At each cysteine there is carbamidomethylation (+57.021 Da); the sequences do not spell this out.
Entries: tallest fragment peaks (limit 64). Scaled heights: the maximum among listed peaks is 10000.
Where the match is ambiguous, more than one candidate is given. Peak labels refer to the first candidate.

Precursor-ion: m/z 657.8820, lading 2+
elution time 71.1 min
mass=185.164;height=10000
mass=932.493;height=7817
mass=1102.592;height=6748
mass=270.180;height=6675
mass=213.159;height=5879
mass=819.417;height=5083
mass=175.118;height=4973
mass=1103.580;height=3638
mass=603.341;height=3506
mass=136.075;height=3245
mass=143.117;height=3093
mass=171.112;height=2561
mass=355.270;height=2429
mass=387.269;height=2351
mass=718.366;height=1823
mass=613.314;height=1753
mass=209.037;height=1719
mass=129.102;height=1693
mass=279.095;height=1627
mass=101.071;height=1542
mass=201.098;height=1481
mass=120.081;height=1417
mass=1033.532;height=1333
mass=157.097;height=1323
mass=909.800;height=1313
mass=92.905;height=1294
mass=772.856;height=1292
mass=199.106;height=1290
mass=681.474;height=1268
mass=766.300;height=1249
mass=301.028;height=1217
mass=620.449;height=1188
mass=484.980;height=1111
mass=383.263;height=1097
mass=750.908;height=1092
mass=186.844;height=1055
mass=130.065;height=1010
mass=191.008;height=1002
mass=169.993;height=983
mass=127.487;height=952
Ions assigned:
- 175.118: y1 +R
- 387.269: y3 +IV
- 603.341: y5 +TD
- 718.366: y6 +D
- 819.417: y7 +T
- 932.493: y8 +L
- 1102.592: y10 +GI
- 213.159: b2 +LV
- 270.180: b3 +G
- 383.263: b4 +I
- 185.164: a2
- 355.270: a4
- 129.102: internal VG-CO
- 143.117: internal GI-CO
- 157.097: internal VG
- 171.112: internal GI
Suggested sequence: LVGILTDTDIVR
Match probability: 99%
Modified residues: none; Molecular formula: C58H103N15O19; Calculated mass: 1313.7555 Da; Precursor error: -4.6 ppm; Share of listed intensity explained: 66%; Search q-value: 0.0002; Neutral mass: 1313.749 Da; Stretches of unproven order: L1-V2, T8-D9, I10-V11

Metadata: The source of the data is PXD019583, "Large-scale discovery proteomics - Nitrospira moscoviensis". Organism of origin: Nitrospira moscoviensis. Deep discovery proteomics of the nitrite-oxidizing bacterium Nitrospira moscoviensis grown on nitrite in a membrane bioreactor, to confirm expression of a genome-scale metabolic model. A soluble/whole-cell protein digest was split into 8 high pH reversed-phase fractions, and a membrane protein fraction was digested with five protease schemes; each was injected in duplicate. Recorded for this sample: run type: fraction series; strain: M-1; genome: NZ_CP011801.1; material: cells; medium: NOB mineral salts medium with nitrite; setting: membrane bioreactor, steady state; extract: soluble protein fraction, high pH reversed-phase fractionated; fraction: high pH fraction 5. Digestion: trypsin. Acquired on Q Exactive.